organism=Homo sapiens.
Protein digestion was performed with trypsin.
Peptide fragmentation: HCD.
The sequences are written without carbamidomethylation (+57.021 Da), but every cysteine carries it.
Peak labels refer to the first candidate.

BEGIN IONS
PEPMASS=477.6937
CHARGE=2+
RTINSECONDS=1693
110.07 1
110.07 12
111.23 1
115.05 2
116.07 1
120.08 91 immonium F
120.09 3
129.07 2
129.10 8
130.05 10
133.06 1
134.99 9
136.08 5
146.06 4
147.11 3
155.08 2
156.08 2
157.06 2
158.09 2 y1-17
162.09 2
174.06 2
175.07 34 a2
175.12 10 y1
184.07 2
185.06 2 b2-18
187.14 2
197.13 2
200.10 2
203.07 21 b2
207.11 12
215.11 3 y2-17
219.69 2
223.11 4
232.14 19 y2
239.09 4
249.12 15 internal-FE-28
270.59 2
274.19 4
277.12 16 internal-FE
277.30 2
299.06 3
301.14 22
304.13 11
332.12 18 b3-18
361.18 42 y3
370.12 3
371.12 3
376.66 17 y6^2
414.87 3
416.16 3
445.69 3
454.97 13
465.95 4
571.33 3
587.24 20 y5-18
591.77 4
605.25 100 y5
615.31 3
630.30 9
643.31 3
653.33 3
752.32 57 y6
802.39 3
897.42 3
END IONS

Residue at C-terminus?
R = arginine.

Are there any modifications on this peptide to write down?
Negative.

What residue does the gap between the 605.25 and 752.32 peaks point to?
Between the peaks lies a gap of 147.07, matching phenylalanine (F), for which the residue mass is 147.07.

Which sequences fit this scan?
DSFEDEGR, probability 0.98